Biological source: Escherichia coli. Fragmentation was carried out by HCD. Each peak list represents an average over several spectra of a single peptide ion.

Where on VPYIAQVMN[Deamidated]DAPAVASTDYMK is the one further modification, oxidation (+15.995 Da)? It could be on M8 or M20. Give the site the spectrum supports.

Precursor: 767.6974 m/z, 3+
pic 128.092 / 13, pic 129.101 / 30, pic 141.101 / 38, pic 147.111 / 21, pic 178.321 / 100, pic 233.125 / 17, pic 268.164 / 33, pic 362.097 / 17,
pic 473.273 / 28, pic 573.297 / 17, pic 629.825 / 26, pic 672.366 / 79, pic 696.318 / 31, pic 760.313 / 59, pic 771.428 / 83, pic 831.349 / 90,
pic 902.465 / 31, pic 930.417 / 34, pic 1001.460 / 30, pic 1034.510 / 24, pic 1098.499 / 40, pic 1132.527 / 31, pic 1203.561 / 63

Judged by y_6 at 760.313, y_7 at 831.349 and b_11 at 1203.561, the fit is to M20 and not to M8. Result: site M20, VPYIAQVMN[Deamidated]DAPAVASTDYM[Oxidation]K.

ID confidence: very strong, 98%
Explained peaks: 129.101 [y_1-H2O]; 147.111 [y_1]; 268.164 [PAV internal]; 362.097 [MN[Deamidated]D internal]; 473.273 [b_4]; 573.297 [PYIAQ internal]; 672.366 [b_6]; 696.318 [y_6-CH4SO]; 760.313 [y_6]; 771.428 [b_7]; 831.349 [y_7]; 902.465 [b_8]; 930.417 [y_8]; 1001.460 [y_9]; 1034.510 [y_10-CH4SO]; 1098.499 [y_10]; 1132.527 [b_10]; 1203.561 [b_11]